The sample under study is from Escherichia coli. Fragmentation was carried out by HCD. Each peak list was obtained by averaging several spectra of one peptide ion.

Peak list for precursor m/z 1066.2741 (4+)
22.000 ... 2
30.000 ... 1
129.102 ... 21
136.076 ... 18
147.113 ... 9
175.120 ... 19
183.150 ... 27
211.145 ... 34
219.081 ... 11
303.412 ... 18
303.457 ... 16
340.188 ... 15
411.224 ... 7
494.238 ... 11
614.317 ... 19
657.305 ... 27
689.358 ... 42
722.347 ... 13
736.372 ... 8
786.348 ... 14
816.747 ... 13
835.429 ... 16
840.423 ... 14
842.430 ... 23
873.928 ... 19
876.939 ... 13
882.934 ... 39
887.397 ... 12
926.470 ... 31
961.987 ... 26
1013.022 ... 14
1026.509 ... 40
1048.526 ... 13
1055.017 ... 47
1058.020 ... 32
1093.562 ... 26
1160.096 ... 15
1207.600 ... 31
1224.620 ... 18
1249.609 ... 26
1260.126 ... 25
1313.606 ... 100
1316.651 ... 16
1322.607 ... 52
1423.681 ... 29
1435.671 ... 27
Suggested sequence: AADHVIDIGPGAGVHGGEVVAEGPLEAIM[Oxidation]AVPESLTGQYM[Oxidation]SGK
Probability correct: 0.90
PTMs: oxidation on M29 and oxidation on M40
Formula: C184H293N49O63S2
Monoisotopic mass: 4261.0671 Da
Intensity explained: 60%
Protein's organism: Escherichia coli
Stretches of unproven order: A2-V5, I6-D7, G9-V19, P24-L25, M29-V31, P32-L35, G37-G42
Fragment assignments:
129.102  y1-H2O+
136.076  Y immonium
147.113  y1+
183.150  int(PL-CO)
211.145  int(PL)
219.081  int(M[Oxidation]A)
340.188  int(PLE)
411.224  int(PLEA)
494.238  b5+
657.305  y12++
722.347  b7+
786.348  y7+
816.747  b26+++
835.429  b8+
840.423  b27+++
876.939  b19++
887.397  y8+
926.470  b20++
961.987  b21++
1026.509  b22++
1048.526  y42++++
1055.017  b23++
1160.096  b25++
1224.620  b26++
1249.609  y12-CH4SO+
1260.126  b27++
1313.606  y12+
1316.651  b28++